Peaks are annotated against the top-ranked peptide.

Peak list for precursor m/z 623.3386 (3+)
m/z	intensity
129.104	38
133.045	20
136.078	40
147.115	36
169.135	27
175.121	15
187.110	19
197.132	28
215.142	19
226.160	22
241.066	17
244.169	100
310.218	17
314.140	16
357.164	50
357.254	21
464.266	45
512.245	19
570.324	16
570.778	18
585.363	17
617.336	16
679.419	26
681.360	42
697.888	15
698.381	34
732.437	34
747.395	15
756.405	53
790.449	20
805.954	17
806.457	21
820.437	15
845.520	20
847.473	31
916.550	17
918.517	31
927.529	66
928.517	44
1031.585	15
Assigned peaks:
m/z 147.115: y1
m/z 244.169: y2
m/z 357.254: y3
m/z 585.363: y5
m/z 732.437: y6
m/z 845.520: y7
m/z 805.954: y14^2
m/z 357.164: b3
m/z 512.245: b9^2
m/z 129.104: y1-18
m/z 697.888: y12-18^2
m/z 698.381: y12-17^2
m/z 133.045: a1
m/z 617.336: precursor-18^3
m/z 806.457: y14^2+i
Hits:
1. C[Carbamidomethyl]PVVQSSQHLFLDLPK (0.99)
PTMs: carbamidomethylation on C1; Molecular formula: C84H134N22O24S; Calculated mass: 1866.9662 Da; Species: Homo sapiens; Measured neutral mass: 1866.994 Da; Termini: one end was not made by the enzyme

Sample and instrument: The sample was obtained from Homo sapiens. Recorded for this sample: strain: HK-2; material: cells; treatment: sodium oxalate. The digesting enzyme was trypsin. Fragmentation by HCD; spectra measured on Q Exactive.